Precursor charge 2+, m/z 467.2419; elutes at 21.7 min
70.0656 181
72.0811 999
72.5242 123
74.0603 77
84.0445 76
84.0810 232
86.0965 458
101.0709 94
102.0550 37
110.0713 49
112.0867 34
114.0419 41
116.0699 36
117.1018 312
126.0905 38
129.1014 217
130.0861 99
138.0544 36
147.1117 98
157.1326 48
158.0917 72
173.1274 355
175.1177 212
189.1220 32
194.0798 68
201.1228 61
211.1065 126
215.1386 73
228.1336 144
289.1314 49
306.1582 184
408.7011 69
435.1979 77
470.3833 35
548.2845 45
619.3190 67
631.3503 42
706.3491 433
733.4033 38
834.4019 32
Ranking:
#1 VQSAIEMR | 0.99
Modified residues: none; Monoisotopic mass: 932.4750 Da; Precursor mass error: -6.1 ppm; Share of listed intensity explained: 58%; Bond coverage: 7 of 7; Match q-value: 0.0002; Precursor neutral mass: 932.469 Da; Order not shown by the fragments: none
Ion assignments: 72.0811 immonium V; 84.0445 immonium E-18; 86.0965 immonium L/I; 101.0709 immonium Q; 102.0550 immonium E; 112.0867 immonium R-17; 158.0917 y1-17; 175.1177 y1; 211.1065 b2-17; 228.1336 b2; 289.1314 y2-17; 306.1582 y2; 408.7011 y7-18^2+; 435.1979 y3; 548.2845 y4; 619.3190 y5; 706.3491 y6; 834.4019 y7

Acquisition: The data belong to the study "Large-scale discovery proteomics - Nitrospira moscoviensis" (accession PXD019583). The origin of the sample is Nitrospira moscoviensis. Sample conditions: run type: fraction series; strain: M-1; genome: NZ_CP011801.1; material: cells; medium: NOB mineral salts medium with nitrite; setting: membrane bioreactor, steady state; extract: soluble protein fraction, high pH reversed-phase fractionated; fraction: high pH fraction 2. Proteins were cut into peptides with trypsin. The data come from Q Exactive.